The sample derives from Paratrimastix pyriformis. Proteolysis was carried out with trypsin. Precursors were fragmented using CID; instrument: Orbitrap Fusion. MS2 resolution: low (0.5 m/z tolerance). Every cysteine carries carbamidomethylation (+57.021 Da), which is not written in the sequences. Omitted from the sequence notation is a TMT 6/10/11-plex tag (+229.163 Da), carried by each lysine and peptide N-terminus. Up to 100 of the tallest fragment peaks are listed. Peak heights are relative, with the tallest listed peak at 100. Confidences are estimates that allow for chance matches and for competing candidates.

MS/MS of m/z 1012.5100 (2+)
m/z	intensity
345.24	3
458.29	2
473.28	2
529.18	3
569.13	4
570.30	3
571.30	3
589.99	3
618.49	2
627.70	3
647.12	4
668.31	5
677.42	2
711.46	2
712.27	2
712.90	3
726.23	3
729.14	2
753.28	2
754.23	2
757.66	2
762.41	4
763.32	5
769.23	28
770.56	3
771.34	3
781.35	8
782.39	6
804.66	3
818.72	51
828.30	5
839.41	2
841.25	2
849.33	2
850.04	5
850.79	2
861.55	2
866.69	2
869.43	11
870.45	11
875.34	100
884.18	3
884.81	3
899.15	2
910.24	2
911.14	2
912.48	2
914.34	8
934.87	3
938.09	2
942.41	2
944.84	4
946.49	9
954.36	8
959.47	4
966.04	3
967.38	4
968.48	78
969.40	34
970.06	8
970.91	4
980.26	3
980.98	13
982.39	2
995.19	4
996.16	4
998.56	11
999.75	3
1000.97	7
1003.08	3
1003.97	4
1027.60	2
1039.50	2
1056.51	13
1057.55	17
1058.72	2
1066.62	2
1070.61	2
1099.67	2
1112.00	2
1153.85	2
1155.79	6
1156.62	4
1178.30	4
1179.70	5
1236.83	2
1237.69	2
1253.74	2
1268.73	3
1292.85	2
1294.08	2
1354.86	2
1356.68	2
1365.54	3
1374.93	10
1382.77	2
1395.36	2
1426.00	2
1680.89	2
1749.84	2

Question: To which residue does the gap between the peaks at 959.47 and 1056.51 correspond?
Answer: Spacing 97.04 -> proline (P), residue mass 97.05.

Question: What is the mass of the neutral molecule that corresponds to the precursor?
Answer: That works out to 2023.005 Da: (m/z − 1.00728) × 2.

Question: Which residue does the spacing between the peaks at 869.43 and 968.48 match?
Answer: The gap comes to 99.05. The residue that fits is valine (V), residue mass 99.07.

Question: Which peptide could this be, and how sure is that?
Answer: DGACHVVPIGGEDVIWA
Certainty: almost certain

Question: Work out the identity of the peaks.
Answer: 875.34 b15++; 968.48 b7; 818.72 b14++; 969.40 b7 isotope; 769.23 b13++; 1056.51 y10; 869.43 b6; 1155.79 y11; 828.30 y8-H2O; 1156.62 y11 isotope; 959.47 y9; 345.24 b1

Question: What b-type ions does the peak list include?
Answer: b1, b6, b7, b13, b14 and b15.